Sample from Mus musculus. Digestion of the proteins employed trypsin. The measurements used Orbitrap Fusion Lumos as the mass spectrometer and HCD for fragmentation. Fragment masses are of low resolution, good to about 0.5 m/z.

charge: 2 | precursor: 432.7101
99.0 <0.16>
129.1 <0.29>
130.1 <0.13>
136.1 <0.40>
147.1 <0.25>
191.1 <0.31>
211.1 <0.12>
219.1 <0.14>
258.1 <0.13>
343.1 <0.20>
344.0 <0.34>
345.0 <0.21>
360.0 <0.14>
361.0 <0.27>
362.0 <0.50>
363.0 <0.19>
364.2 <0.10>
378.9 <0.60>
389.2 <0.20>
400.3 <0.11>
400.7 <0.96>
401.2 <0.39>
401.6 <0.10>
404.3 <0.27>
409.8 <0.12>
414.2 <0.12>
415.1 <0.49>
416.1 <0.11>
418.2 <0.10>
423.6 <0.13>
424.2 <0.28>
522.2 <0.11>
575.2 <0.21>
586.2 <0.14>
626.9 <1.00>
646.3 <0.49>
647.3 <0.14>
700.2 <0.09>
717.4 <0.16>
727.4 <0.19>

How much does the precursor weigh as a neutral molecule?
863.406 Da, obtained as 2 × (m/z − 1.00728).

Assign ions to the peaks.
147.1 y(1), 389.2 y(3), 575.2 y(5), 646.3 y(6), 717.4 y(7), 219.1 b(2), 361.0 b(4), 129.1 y(1)-H2O, 258.1 y(2)-H2O, 343.1 b(4)-H2O, 700.2 b(7)-H2O, 191.1 a(2), 423.6 precursor-H2O^2, 647.3 y(6) 13C

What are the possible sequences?
M[+15.9949]AAADIEK
Conf.: 0.99

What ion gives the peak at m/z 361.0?
The peak at m/z 361.0 is the ion b(4), which here means the first 4 residues (MAAA), charge 1+.

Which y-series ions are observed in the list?
y1, y3, y5, y6 and y7.

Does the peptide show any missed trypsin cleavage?
The peptide contains none.